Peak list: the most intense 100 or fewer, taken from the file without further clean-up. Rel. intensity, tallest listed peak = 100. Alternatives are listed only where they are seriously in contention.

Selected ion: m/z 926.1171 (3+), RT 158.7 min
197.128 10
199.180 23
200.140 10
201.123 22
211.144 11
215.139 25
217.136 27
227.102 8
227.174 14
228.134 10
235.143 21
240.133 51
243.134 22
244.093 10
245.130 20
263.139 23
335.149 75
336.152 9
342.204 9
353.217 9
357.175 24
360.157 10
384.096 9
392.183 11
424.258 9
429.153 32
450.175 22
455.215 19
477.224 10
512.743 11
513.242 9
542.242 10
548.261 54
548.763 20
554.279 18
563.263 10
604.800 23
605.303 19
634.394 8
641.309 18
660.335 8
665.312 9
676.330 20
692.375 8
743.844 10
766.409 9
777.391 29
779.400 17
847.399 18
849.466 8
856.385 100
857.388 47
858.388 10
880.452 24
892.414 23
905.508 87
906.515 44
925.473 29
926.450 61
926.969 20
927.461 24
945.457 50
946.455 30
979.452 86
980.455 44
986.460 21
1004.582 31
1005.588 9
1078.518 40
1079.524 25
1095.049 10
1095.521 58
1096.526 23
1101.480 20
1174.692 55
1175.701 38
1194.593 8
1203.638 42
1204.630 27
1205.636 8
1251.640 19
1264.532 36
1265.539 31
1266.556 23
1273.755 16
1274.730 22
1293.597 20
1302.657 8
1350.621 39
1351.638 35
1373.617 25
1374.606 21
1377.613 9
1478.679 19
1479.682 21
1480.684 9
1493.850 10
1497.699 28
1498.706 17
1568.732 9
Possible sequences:
1) M[Oxidation]PGTDAPGIPAALAFGSQVSDTLLDC[Carbamidomethyl]R (confident)
PTMs: oxidation on M1 and carbamidomethylation on C26
Calculated mass: 2775.3208 Da
Mass error: +3.1 ppm
Cleavages seen: 13 of 26
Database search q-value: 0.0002
Source protein: Dynactin subunit 1 (Dctn1, O08788)
Annotation: 856.385 [b9], 979.452 [y8], 335.149 [y2], 1095.521 [b12], 240.133 [internal PAA], 857.388 [b9 M+1], 980.455 [y8 M+1], 1078.518 [y9], 1350.621 [y12], 777.391 [y6], 1497.699 [y13], 1079.524 [y9 M+1], 892.414 [y7], 1096.526 [b12 M+1], 450.175 [y3], 1479.682 [y13-H2O], 1293.597 [y11], 1498.706 [y13 M+1], 563.263 [y4], 858.388 [b9 M+2], 353.217 [internal IPAA], 342.204 [internal LLD], 1480.684 [y13-H2O M+1], 424.258 [internal PAALA], 1568.732 [y14], 336.152 [y2 M+1]

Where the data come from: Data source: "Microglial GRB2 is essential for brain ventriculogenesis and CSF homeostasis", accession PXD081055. Species: Mus musculus. The sample: material: whole brain; genotype: wild type (Grb2 fl/fl control). Proteolysis: trypsin. The peptide ions were fragmented by HCD; the mass spectrometer was Q Exactive Plus.